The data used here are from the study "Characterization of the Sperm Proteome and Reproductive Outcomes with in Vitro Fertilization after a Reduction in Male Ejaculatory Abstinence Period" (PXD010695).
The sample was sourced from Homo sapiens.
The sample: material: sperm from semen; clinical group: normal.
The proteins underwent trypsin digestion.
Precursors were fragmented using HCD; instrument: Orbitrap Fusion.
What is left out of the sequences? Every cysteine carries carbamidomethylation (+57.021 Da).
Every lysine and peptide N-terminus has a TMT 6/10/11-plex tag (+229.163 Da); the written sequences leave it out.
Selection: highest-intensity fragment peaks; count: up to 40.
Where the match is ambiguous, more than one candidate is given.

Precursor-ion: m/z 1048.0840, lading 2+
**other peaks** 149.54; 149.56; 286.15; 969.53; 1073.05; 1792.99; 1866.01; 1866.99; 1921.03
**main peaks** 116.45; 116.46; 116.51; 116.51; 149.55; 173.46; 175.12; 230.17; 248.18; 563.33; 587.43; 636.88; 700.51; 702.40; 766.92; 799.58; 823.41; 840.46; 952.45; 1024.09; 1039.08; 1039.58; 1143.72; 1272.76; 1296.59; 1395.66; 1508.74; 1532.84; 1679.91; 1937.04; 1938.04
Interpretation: KLVSQEEMEFIQR
Confidence: high, 99%
Elemental formula: C87[13C]8H157N21[15N]2O27S
Calculated mass: 2094.1549 Da
Error: -0.7 ppm
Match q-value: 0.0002
Protein match: Alpha-ketoglutarate dehydrogenase component 4 (KGD4, P82909)
Observed mass: 2094.153 Da
Fragment ions: 175.12 y1, 563.33 y4, 823.41 y6, 952.45 y7, 1296.59 y10, 1395.66 y11, 1508.74 y12, 587.43 b1, 700.51 b2, 799.58 b3, 1143.72 b6, 1272.76 b7, 636.88 b7^2+, 702.40 b8^2+, 1532.84 b9, 766.92 b9^2+, 1679.91 b10, 840.46 b10^2+, 1792.99 b11, 286.15 y2-NH3, 1039.08 parent-H2O^2+, 1039.58 parent-NH3^2+, 230.17 intact tag